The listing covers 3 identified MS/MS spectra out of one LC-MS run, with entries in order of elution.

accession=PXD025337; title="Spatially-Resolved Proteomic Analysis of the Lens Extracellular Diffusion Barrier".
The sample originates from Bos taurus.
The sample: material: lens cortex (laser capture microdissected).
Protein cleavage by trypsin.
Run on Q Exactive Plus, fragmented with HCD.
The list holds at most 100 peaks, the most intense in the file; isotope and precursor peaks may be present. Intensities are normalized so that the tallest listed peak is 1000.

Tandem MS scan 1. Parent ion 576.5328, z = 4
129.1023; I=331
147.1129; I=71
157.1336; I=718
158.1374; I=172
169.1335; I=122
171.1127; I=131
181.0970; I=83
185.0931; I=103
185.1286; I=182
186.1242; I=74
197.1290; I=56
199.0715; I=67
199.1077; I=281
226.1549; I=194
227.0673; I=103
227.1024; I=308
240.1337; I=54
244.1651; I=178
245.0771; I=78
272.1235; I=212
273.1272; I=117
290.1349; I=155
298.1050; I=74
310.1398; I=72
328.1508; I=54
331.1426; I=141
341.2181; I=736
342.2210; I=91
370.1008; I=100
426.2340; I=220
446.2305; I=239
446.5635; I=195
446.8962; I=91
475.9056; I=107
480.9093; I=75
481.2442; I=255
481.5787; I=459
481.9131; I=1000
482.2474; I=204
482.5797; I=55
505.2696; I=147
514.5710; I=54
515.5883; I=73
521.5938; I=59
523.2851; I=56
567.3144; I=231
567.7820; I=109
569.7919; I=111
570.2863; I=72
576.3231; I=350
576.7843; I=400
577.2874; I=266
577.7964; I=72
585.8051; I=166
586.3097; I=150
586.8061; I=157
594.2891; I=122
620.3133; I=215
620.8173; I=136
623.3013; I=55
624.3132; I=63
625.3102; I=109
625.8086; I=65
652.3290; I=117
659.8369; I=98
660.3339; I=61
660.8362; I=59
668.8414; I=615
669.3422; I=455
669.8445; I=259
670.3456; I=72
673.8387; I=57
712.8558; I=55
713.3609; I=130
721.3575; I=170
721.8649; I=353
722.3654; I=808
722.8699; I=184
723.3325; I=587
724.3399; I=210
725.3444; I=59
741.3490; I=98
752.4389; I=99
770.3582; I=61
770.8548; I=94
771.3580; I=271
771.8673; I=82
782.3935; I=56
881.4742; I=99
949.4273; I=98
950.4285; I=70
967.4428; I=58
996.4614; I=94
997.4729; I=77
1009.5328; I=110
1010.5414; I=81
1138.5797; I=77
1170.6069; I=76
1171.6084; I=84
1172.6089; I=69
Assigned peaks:
147.1129: y(1)+
244.1651: y(2)+
341.2181: y(3)+
171.1127: y(3)++
567.3144: y(5)+
752.4389: y(7)+
881.4742: y(8)+
1009.5328: y(10)+
505.2696: y(10)++
1138.5797: y(11)+
569.7919: y(11)++
620.3133: y(12)++
668.8414: y(13)++
446.2305: y(13)+++
521.5938: y(15)+++
245.0771: b(2)+
741.3490: b(7)+
967.4428: b(9)+
129.1023: y(1)-H2O+
226.1549: y(2)-H2O+
659.8369: y(13)-H2O++
227.0673: b(2)-H2O+
298.1050: b(3)-H2O+
594.2891: b(6)-H2O+
723.3325: b(7)-H2O+
949.4273: b(9)-H2O+
310.1398: int EPT-H2O
328.1508: int EPT
426.2340: int PKAE
523.2851: int PKAEP
652.3290: int PKAEPE
342.2210: y(3)+ 13C
446.5635: y(13)+++ 13C
446.8962: y(13)+++ 13C2
620.8173: y(12)++ 13C
660.3339: y(13)-H2O++ 13C
660.8362: y(13)-H2O++ 13C2
669.3422: y(13)++ 13C
669.8445: y(13)++ 13C2
670.3456: y(13)++ 13C3
724.3399: b(7)-H2O+ 13C
725.3444: b(7)-H2O+ 13C2
950.4285: b(9)-H2O+ 13C
1010.5414: y(10)+ 13C
Top candidate: EDAPKAEPEPTEGAEGKPEPPK
Certainty: 0.99
Error: +2.4 ppm
Explained intensity: 42%
Protein match: Brain acid soluble protein 1 (BASP1, P80724)
Measured neutral mass: 2302.102 Da

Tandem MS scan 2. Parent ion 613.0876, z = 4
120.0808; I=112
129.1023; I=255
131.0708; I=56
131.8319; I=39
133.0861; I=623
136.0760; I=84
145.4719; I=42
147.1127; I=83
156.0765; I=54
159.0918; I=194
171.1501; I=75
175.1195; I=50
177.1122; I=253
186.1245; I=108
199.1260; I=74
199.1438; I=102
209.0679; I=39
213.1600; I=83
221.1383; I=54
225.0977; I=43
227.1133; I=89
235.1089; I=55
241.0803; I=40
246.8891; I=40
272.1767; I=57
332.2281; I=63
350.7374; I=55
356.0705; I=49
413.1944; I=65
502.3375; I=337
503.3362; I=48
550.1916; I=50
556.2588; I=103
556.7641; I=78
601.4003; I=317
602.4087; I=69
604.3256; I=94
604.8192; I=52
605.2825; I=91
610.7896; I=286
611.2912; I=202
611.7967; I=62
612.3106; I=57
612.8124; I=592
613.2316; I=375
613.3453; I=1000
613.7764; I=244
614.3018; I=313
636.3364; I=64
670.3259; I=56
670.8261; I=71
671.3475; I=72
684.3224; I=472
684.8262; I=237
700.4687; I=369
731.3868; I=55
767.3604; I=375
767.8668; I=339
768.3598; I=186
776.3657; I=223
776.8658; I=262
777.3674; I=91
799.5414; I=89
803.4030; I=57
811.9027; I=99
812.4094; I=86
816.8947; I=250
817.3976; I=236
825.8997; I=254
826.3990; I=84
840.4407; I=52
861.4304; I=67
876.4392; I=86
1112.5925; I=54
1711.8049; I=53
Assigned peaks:
147.1127: y(1)+
332.2281: y(3)+
502.3375: y(5)+
601.4003: y(6)+
700.4687: y(7)+
350.7374: y(7)++
799.5414: y(8)+
731.3868: y(20)+++
610.7896: b(10)++
684.3224: b(11)++
776.3657: b(13)++
825.8997: b(14)++
129.1023: y(1)-H2O+
767.3604: b(13)-H2O++
816.8947: b(14)-H2O++
171.1501: int VV-CO
186.1245: int GK
199.1438: int VV
120.0808: Imm-F
136.0760: Imm-Y
503.3362: y(5)+ 13C
602.4087: y(6)+ 13C
611.2912: b(10)++ 13C
611.7967: b(10)++ 13C2
684.8262: b(11)++ 13C
767.8668: b(13)-H2O++ 13C
776.8658: b(13)++ 13C
777.3674: b(13)++ 13C2
817.3976: b(14)-H2O++ 13C
826.3990: b(14)++ 13C
Top candidate: TRTFYGLHEDFPSVVVVGLGKK
Certainty: 0.90
Error: +1.9 ppm
Explained intensity: 48%
Protein match: Cytosol aminopeptidase (LAP3, P00727)
Measured neutral mass: 2448.321 Da

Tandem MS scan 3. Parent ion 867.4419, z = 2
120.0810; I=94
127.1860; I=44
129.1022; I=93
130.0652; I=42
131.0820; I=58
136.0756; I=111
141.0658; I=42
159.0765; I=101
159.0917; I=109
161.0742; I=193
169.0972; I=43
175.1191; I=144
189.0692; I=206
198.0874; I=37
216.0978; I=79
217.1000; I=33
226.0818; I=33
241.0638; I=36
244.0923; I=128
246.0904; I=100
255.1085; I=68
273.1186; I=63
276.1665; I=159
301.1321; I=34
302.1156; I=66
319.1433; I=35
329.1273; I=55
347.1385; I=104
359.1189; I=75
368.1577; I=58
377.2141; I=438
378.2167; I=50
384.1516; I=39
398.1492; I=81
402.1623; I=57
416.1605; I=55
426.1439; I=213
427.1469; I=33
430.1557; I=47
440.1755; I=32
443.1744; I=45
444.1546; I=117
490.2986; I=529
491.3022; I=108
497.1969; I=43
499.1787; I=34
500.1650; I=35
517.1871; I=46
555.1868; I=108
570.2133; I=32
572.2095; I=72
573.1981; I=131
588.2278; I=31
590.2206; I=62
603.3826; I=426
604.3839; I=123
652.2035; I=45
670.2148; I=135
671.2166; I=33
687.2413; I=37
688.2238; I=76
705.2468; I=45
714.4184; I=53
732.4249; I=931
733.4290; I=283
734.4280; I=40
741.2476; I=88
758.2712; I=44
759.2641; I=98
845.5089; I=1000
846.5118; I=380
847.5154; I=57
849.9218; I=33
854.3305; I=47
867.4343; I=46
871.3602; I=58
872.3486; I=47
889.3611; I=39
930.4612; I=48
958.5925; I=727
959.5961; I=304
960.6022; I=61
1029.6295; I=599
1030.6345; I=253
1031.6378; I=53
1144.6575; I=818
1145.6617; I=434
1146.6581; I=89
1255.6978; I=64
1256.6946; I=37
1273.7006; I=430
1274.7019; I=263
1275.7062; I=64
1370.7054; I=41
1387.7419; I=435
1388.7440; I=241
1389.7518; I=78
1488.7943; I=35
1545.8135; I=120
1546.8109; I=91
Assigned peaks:
175.1191: y(1)+
276.1665: y(2)+
377.2141: y(3)+
490.2986: y(4)+
603.3826: y(5)+
732.4249: y(6)+
845.5089: y(7)+
958.5925: y(8)+
1029.6295: y(9)+
1144.6575: y(10)+
1273.7006: y(11)+
1387.7419: y(12)+
1488.7943: y(13)+
1545.8135: y(14)+
189.0692: b(2)+
246.0904: b(3)+
347.1385: b(4)+
590.2206: b(6)+
705.2468: b(7)+
714.4184: y(6)-H2O+
1255.6978: y(11)-H2O+
1370.7054: y(12)-NH3+
329.1273: b(4)-H2O+
443.1744: b(5)-H2O+
444.1546: b(5)-NH3+
572.2095: b(6)-H2O+
573.1981: b(6)-NH3+
687.2413: b(7)-H2O+
688.2238: b(7)-NH3+
758.2712: b(8)-H2O+
759.2641: b(8)-NH3+
871.3602: b(9)-H2O+
872.3486: b(9)-NH3+
161.0742: a(2)+
319.1433: a(4)+
131.0820: int GT-CO
141.0658: int GT-H2O
159.0765: int GT
198.0874: int TN-H2O
216.0978: int TN
226.0818: int NE-H2O
244.0923: int NE
255.1085: int GTN-H2O
273.1186: int GTN
359.1189: int NED
402.1623: int GTNE
430.1557: int NEDA
378.2167: y(3)+ 13C
491.3022: y(4)+ 13C
604.3839: y(5)+ 13C
733.4290: y(6)+ 13C
734.4280: y(6)+ 13C2
846.5118: y(7)+ 13C
847.5154: y(7)+ 13C2
959.5961: y(8)+ 13C
960.6022: y(8)+ 13C2
1030.6345: y(9)+ 13C
1031.6378: y(9)+ 13C2
1145.6617: y(10)+ 13C
1146.6581: y(10)+ 13C2
1256.6946: y(11)-H2O+ 13C
1274.7019: y(11)+ 13C
1275.7062: y(11)+ 13C2
1388.7440: y(12)+ 13C
1389.7518: y(12)+ 13C2
1546.8109: y(14)+ 13C
Top candidate: GMGTNEDALIEILTTR
Certainty: 0.99
Error: +1.6 ppm
Explained intensity: 86%
Measured neutral mass: 1732.869 Da